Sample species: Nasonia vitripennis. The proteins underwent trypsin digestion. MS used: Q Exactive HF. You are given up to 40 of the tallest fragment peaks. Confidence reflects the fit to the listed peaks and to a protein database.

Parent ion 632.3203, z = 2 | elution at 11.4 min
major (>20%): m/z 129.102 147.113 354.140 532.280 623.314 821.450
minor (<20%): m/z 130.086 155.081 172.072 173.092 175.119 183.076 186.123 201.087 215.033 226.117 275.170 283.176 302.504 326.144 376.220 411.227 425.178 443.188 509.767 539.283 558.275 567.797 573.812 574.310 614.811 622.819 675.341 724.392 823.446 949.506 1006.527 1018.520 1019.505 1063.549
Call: EAGGGAPGKYTGAK, 99%
Modifications: none
Explained intensity: 83%
Backbone bonds with an ion: 10 of 13
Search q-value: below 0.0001
Source protein: chitinase (100117528, A0A7M7H4J2)
Species: Nasonia vitripennis
Observed mass: 1262.626 Da
Stretches of unproven order: G5-A6, G8-K9, G12-A13
Fragment annotation: 821.45 = y8 | 129.10 = y1-H2O | 354.14 = b5-H2O | 623.31 = precursor-H2O++ | 147.11 = y1 | 532.28 = y12++ | 411.23 = y8++ | 1063.55 = y12 | 173.09 = a2 | 183.08 = b2-H2O | 226.12 = internal GAP | 186.12 = internal GK | 130.09 = y1-NH3 | 155.08 = internal PG | 283.18 = internal PGK | 567.80 = y13++ | 724.39 = y7 | 376.22 = y4 | 1006.53 = y11 | 425.18 = b6-H2O | 201.09 = b2 | 949.51 = y10 | 443.19 = b6 | 172.07 = internal GGG | 539.28 = y5 | 275.17 = y3